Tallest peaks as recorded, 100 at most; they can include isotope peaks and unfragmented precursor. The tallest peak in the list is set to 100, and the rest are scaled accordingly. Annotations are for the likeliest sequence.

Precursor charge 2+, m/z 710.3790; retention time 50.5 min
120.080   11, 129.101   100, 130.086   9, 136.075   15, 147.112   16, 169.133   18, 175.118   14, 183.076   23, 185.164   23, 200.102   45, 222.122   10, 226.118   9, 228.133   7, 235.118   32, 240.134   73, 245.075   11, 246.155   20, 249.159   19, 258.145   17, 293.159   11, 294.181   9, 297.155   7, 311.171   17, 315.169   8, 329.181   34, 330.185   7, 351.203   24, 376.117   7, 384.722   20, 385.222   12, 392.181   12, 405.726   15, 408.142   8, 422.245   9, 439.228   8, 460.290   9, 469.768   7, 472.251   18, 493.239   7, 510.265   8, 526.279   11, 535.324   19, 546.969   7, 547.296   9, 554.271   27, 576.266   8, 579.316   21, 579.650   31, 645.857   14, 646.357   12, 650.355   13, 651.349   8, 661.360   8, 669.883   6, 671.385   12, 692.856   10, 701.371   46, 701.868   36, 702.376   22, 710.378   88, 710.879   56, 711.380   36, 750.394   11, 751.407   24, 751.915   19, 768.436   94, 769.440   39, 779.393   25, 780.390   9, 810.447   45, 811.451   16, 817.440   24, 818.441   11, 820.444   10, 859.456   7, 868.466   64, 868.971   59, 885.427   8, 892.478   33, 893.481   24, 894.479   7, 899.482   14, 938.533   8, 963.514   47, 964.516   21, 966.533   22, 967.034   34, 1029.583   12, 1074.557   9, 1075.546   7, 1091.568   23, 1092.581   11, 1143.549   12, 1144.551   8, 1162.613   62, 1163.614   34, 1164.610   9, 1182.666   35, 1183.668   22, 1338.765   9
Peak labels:
* 147.112 = y1+ +K
* 294.181 = y2+ +F
* 351.203 = y3+ +G
* 422.245 = y4+ +A
* 535.324 = y5+ +L
* 650.355 = y6+ +D
* 779.393 = y7+ +E
* 892.478 = y8+ +L
* 963.514 = y9+ +A
* 1091.568 = y10+ +Q
* 1162.613 = y11+ +A
* 645.857 = y12++ +K
* 258.145 = b2+ +EK
* 329.181 = b3+ +A
* 885.427 = b8+
* 129.101 = y1-H2O+
* 130.086 = y1-NH3+
* 240.134 = b2-H2O+
* 311.171 = b3-H2O+
* 439.228 = b4-H2O+
* 510.265 = b5-H2O+
* 526.279 = b10-H2O++
* 701.371 = prec-H2O++
* 710.378 = prec++
* 120.080 = imm. F
* 330.185 = b3+ iso1
* 646.357 = y12++ iso1
* 701.868 = prec-H2O++ iso1
* 710.879 = prec++ iso1
* 711.380 = prec++ iso2
* 780.390 = y7+ iso1
* 893.481 = y8+ iso1
* 894.479 = y8+ iso2
* 964.516 = y9+ iso1
* 1092.581 = y10+ iso1
* 1163.614 = y11+ iso1
* 1164.610 = y11+ iso2
Possible sequences:
1. EKAQALEDLAGFK (0.99)
PTMs: none; Chemical formula: C63H102N16O21; Precursor mass error: +2.0 ppm; Matched intensity: 46%; From protein: Proliferation marker protein Ki-67 (MKI67, P46013)
Another precursor seems to contribute: AQPVPHYGVPFKPQIPEAR/3 at m/z 711.05, with y1+ 175.118, b2+ 200.102, y2+ 246.155, b3+ 297.155, y4+ 472.251, y7+ 810.447, y10+ 1182.666

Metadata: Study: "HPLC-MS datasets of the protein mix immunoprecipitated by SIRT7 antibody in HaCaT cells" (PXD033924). The material is from Homo sapiens. The sample: strain: HaCaT; material: keratinocyte cell lysate; medium: DMEM with 10% fetal bovine serum. Digested with trypsin. MS instrument: Orbitrap Fusion | fragmentation: HCD.